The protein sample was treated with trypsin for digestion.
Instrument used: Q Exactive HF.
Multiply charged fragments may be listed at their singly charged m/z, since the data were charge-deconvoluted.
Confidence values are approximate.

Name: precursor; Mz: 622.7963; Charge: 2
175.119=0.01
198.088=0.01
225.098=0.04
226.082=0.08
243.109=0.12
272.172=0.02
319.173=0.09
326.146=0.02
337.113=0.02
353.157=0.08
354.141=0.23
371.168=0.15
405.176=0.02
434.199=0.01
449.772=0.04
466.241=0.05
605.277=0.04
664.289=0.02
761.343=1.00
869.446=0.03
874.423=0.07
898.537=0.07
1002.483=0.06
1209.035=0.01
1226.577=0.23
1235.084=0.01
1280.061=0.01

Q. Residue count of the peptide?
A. Its length is 11 residues.

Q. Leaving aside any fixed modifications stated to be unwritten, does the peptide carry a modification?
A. Modifications to report: none.

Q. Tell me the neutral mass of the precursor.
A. Applying (m/z − 1.00728) × 2 yields 1243.578 Da.

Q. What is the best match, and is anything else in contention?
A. QNQIPTEDGSR, probability 0.99

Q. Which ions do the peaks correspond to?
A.
- 175.12: y1
- 225.10: b2-H2O
- 226.08: b2-NH3
- 243.11: b2
- 319.17: y3
- 353.16: b3-H2O
- 354.14: b3-NH3
- 371.17: b3
- 434.20: y4
- 466.24: b4-H2O
- 664.29: y6
- 761.34: y7
- 874.42: y8
- 1002.48: y9

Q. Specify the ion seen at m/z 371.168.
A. The ion b3 accounts for m/z 371.168: the first 3 residues (QNQ), charge 1+.

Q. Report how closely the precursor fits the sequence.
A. With a calculated m/z of 622.7969, the error comes to -1.0 ppm.